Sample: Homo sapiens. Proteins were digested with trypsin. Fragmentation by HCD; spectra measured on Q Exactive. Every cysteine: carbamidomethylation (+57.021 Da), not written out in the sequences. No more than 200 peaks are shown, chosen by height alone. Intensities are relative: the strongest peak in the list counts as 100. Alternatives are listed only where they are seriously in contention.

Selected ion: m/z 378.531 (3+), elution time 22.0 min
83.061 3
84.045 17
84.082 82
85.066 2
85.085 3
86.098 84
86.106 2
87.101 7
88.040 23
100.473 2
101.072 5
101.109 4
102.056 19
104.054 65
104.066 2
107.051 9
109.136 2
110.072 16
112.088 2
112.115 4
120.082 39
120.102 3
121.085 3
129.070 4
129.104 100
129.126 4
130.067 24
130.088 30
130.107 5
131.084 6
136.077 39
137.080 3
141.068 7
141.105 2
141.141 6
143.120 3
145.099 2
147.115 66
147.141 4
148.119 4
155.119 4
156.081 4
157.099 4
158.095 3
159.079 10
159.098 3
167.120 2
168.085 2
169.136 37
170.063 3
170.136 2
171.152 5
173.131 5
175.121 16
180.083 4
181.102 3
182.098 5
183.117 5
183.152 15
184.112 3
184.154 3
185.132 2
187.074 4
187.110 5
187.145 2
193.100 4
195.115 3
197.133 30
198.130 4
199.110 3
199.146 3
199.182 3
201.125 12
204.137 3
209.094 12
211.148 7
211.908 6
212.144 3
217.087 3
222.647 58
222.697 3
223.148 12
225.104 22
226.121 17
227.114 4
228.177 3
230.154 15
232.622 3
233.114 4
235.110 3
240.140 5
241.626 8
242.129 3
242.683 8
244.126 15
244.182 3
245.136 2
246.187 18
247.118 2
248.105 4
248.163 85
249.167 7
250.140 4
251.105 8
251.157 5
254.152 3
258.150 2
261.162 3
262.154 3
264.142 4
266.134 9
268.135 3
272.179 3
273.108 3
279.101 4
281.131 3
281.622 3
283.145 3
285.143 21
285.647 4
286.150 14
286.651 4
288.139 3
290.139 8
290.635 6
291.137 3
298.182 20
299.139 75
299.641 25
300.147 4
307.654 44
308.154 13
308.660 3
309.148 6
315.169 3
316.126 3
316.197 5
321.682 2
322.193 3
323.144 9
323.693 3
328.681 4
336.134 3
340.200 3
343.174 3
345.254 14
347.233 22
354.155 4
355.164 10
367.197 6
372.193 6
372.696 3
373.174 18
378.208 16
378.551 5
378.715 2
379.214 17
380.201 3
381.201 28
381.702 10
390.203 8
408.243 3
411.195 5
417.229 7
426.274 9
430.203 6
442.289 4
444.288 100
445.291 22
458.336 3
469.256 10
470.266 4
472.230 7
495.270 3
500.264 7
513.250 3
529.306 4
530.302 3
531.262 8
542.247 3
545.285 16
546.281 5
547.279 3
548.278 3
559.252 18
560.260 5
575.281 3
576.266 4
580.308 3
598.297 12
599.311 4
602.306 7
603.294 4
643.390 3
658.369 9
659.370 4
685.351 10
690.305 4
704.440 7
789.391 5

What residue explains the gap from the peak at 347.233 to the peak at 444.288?
The distance between the peaks is 97.055, which fits the residue mass of proline (P), 97.053.

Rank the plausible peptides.
#1 DKEWMPVTK	0.99

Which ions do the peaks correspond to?
m/z 84.045: immonium E-H2O
m/z 84.082: immonium K-NH3
m/z 85.085: immonium K-NH3 13C
m/z 88.040: a1
m/z 101.109: immonium K
m/z 102.056: immonium E
m/z 104.054: immonium M
m/z 129.104: y1-H2O
m/z 130.088: y1-NH3
m/z 147.115: y1
m/z 148.119: y1 13C
m/z 222.647: y4 2+
m/z 223.148: y4 2+ 13C
m/z 226.121: b2-H2O
m/z 230.154: y2-H2O
m/z 244.126: b2
m/z 248.163: y2
m/z 249.167: y2 13C
m/z 298.182: PVT internal
m/z 347.233: y3
m/z 355.164: b3-H2O
m/z 372.193: y6-H2O 2+
m/z 372.696: y6-H2O 2+ 13C
m/z 373.174: b3
m/z 381.201: y6 2+
m/z 381.702: y6 2+ 13C
m/z 426.274: y4-H2O
m/z 444.288: y4
m/z 445.291: y4 13C
m/z 531.262: a4
m/z 559.252: b4
m/z 560.260: b4 13C
m/z 690.305: b5

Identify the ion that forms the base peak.
m/z 444.288 is due to y4, that is, the last 4 residues (PVTK), charge 1+.

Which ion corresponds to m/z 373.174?
m/z 373.174 is due to b3, that is, the first 3 residues (DKE), charge 1+.

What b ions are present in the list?
b2, b3, b4 and b5.

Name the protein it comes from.
Small ribosomal subunit protein uS5 (RPS2, P15880), residues 57 to 65.